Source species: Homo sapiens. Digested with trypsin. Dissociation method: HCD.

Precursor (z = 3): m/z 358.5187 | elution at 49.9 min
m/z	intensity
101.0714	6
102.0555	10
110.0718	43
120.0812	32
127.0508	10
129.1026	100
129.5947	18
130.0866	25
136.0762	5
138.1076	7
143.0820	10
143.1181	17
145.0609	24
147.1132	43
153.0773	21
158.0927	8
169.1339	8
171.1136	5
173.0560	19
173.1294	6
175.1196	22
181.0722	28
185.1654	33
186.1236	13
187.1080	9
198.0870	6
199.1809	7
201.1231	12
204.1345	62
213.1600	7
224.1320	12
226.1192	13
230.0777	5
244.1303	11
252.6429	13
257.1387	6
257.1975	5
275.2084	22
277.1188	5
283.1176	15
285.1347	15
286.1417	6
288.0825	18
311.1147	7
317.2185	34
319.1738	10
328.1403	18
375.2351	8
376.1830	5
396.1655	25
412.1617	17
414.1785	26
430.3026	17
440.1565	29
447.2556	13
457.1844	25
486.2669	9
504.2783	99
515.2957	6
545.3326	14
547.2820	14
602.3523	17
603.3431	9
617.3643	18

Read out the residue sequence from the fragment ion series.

Charge 3+ and m/z 358.5187 put the neutral mass of the precursor at 1072.534 Da.

The y ladder begins at 19.018 (water plus a proton) and is read from the C-terminus:
y1 147.1132: +128.0954 = K
y2 275.2084: +128.0952 = K
y4 447.2556: +172.0472 = perhaps D + G (order unknown)
y5 504.2783: +57.0227 = G
y6 617.3643: +113.0860 = L/I
What remains between the final y ion and the whole peptide (MH+)? 456.18 = a gap (residues unknown)

Beginning at a proton (1.007), read the b ions from the N-terminus:
b1 181.0722: +180.0649 = H with the terminal +43.01
b2 328.1403: +147.0681 = F
b3 457.1844: +129.0441 = E

The steps fix (+43.01)-HFELG[172.0472]KK, where a mass stands for residues that they leave open. L = Leu or Ile.

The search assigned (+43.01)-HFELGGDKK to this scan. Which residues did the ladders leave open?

Gap 172.0472 -> GD (172.048)
Calculated mass 1072.530 Da; observed 1072.534 Da.

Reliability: 99%
Explained peaks: [(102.06, "Imm-E"), (110.07, "Imm-H"), (120.08, "Imm-F"), (129.10, "y1-H2O"), (129.59, "y2-NH3^2"), (130.09, "y1-NH3"), (138.11, "y2^2"), (147.11, "y1"), (153.08, "a1"), (181.07, "b1"), (187.11, "y3-NH3^2"), (224.13, "y4^2"), (230.08, "int. GGD"), (244.13, "y5-NH3^2"), (252.64, "y5^2"), (257.20, "y2-H2O"), (275.21, "y2"), (328.14, "b2"), (447.26, "y4"), (457.18, "b3"), (486.27, "y5-H2O"), (504.28, "y5"), (617.36, "y6")]